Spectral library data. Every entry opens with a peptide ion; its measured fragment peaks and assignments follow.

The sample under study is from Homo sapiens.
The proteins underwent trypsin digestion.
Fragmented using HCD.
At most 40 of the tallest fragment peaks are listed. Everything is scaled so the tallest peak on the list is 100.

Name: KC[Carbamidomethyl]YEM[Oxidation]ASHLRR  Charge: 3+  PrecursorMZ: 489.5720
637.806	100.0 = y10-CH4SO^2+
557.791	50.1 = y9-CH4SO^2+
129.102	34.2
175.119	21.9 = y1
669.805	17.6 = y10^2+
296.106	15.9
476.259	13.4 = y8-CH4SO^2+
629.294	13.1
589.790	12.8 = y9^2+
411.738	11.9 = y7-CH4SO^2+
462.562	10.2
468.237	10.0 = precursor-CH4SO^3+
133.043	5.8 = Imm-C(cam)
805.443	5.7
324.101	5.6
628.801	5.6
272.106	4.7 = b2-NH3
289.132	4.5 = b2
453.144	4.5 = int C[Carbamidomethyl]YE
934.485	4.4
136.076	4.1 = Imm-Y
484.229	4.0 = precursor-NH3^3+ 13C
443.737	3.9 = y7^2+
722.405	3.9 = y6-NH3
508.258	3.8 = y8^2+
651.369	3.6 = y5-NH3
592.300	3.4
244.111	3.3
1100.495	3.3
549.279	3.3
265.118	3.3
483.896	3.2 = precursor-NH3^3+
620.779	3.0
293.113	2.9
427.277	2.8 = y3-NH3
467.254	2.7
370.220	2.7 = y6^2+
467.746	2.7
661.296	2.7 = y10-NH3^2+
564.337	2.5 = y4-NH3
Confidence: 0.99